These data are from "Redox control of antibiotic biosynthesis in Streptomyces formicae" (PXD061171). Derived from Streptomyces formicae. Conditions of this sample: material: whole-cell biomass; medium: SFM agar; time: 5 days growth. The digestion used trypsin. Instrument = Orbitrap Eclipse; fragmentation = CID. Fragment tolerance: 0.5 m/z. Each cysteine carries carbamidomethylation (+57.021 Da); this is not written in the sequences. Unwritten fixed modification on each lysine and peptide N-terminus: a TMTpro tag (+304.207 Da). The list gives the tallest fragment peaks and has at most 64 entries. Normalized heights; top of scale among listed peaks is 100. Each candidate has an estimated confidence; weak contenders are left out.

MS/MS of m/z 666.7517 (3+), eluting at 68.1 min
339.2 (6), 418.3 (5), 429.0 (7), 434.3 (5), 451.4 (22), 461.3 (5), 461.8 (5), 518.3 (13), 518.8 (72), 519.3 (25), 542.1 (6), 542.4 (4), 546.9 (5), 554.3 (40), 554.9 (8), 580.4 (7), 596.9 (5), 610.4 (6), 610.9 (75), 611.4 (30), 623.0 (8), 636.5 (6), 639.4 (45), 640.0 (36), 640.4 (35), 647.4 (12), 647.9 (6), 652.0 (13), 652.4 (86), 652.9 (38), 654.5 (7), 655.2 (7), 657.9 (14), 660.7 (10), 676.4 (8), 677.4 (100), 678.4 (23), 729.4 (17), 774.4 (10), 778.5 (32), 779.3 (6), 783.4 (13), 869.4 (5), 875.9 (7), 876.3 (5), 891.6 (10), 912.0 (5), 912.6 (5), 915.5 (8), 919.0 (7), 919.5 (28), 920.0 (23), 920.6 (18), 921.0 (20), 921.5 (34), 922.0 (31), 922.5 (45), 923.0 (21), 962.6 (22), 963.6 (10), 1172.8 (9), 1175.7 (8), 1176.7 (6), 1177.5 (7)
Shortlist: {"KALDALTPEK": "99%"}
Chemical formula: C72[13C]21H159N15[15N]6O25
Calculated monoisotopic mass: 1997.2343 Da
Precursor error: -0.5 ppm
Explained intensity: 47%
Bond coverage: 7 of 9
Protein match: Neopullulanase / Maltodextrin glucosidase (KY5_2221c, A0A291Q692)
Location: 526-535
Species: Streptomyces formicae
Neutral mass: 1997.233 Da
Matched peaks: {"y3²⁺": 339.2, "y1-NH3": 434.3, "y1": 451.4, "b3²⁺": 461.3, "b4²⁺": 518.8, "b5²⁺": 554.3, "y2": 580.4, "b6²⁺": 610.9, "b7-H2O²⁺": 652.4, "precursor-H2O³⁺": 660.7, "y3": 677.4, "y3 13C": 678.4, "b9²⁺": 774.4, "y4": 778.5, "y4 13C": 779.3, "y5": 891.6, "b3": 921.5, "y6": 962.6, "y6 13C": 963.6}